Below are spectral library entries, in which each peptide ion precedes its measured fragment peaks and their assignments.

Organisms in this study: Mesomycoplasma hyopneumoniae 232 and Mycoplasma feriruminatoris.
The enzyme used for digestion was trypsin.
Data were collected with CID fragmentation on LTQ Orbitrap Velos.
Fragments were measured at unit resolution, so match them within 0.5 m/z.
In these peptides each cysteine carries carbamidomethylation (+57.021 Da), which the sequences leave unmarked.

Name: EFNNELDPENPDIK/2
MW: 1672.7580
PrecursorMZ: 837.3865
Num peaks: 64
260.12 7
341.25 9
373.17 7 b3-H2O
454.29 9 y4-H2O
459.26 5
470.18 5
471.25 6
472.26 66 y4
473.31 9 y4+i
487.30 9 b4-H2O
488.24 7
505.22 6 b4
553.25 18
586.32 42 y5
587.42 8 y5+i
599.27 12
600.21 7
616.22 61 b5-H2O
617.22 27
634.18 18 b5
649.32 10
650.34 6
666.32 27
667.29 11
684.37 13
685.33 5
699.48 7 y12^2
702.44 6
712.31 9
713.26 10
715.43 11 y6
729.42 15 b6-H2O
730.33 16 b6-NH3
747.33 11 b6
764.15 7
769.30 5
774.51 5
776.64 5
786.15 5
794.28 9
795.47 9
812.48 71 y7
813.42 5 y7+i
844.38 6 b7-H2O
845.41 11 b7-NH3
862.44 22 b7
863.33 10 b7+i
927.47 100 y8
928.49 26 y8+i
1040.55 70 y9
1041.60 18 y9+i
1055.61 6
1088.55 11 b9
1168.57 9
1169.60 20 y10
1170.61 5 y10+i
1185.61 12
1202.46 25 b10
1203.54 9 b10+i
1283.78 7 y11
1284.78 5 y11+i
1397.76 6 y12
1415.72 8
1527.74 8 b13
Confidence in the match: 0.99

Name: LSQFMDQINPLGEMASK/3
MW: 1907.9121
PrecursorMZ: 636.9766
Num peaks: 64
333.21 9
416.85 54 y8^2
436.26 18 y4
450.84 8
456.84 10
471.31 13
473.86 50 y9^2
476.27 19 b4
482.06 8
530.46 11 y10^2 or b9-H2O^2
539.45 10 b9^2
541.44 9
563.45 9
564.49 10
565.26 14 y5
580.17 8
585.47 9
587.64 15
588.49 8
589.30 9 b5-H2O
593.65 8
594.55 12 y11^2
600.41 93
601.45 14
602.37 9
607.33 46 b5
609.42 10
610.35 10
643.40 12
652.09 24 y12^2
653.00 8
696.59 8
714.25 11
717.56 11 y13^2
721.06 12
722.20 11
723.32 11
735.44 16 y7
776.36 9
777.40 10
782.83 13
785.00 12
791.21 13 y14^2
803.39 8
832.46 100 y8
833.45 59 y8+i
838.68 9 b15^2
841.67 71
842.62 15
850.55 28 b7
851.57 24
916.56 12
924.56 12
946.44 47 y9
947.55 27 y9+i
963.51 10 b8
964.46 9
1011.58 9
1017.64 8
1029.74 8
1060.18 8
1077.46 15 b9
1078.60 16
1110.73 8
Confidence in the match: 0.99

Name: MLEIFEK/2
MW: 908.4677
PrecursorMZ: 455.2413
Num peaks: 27
172.06 9
217.08 34 a2
218.07 2
244.46 1
245.08 18 b2
249.14 3
277.11 3
374.19 8 b3
389.57 2
419.27 1
422.39 1
423.24 8 y3
424.24 2 y3+i
427.23 2
431.31 2
487.29 3 b4
536.29 17 y4
537.28 3 y4+i
634.42 12 b5
647.37 5 y5-H2O
648.35 1
665.36 100 y5
666.33 23 y5+i
763.44 2 b6
778.45 32 y6
779.45 8 y6+i
788.41 2
Confidence in the match: 0.99